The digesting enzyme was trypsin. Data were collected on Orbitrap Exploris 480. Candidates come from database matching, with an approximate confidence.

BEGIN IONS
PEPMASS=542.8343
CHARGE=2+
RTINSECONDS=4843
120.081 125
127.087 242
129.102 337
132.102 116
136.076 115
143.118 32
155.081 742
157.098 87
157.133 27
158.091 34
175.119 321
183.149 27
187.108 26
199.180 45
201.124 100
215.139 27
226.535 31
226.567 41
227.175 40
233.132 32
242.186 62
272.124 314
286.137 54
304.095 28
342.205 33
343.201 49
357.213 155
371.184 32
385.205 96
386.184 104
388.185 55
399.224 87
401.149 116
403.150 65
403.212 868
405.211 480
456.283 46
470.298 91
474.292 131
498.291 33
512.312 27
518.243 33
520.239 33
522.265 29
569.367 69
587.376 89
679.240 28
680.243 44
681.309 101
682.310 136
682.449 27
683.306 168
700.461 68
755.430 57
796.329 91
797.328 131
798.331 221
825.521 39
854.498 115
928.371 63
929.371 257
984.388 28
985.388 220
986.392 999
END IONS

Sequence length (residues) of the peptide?
Residue count: 10.

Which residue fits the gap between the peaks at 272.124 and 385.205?
The residue matching the gap of 113.081 is leucine or isoleucine (L/I), residue mass 113.084.

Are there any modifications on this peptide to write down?
No, nothing to report.

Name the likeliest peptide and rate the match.
VGDIIIKDVL (firm, 99%)

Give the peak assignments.
* 129.102 = a2
* 132.102 = y1
* 157.098 = b2
* 272.124 = b3
* 357.213 = a4
* 385.205 = b4
* 456.283 = y4-18
* 470.298 = a5
* 474.292 = y4
* 498.291 = b5
* 569.367 = y5-18
* 587.376 = y5
* 682.449 = y6-18
* 700.461 = y6
* 854.498 = b8

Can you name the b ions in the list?
b2, b3, b4, b5 and b8.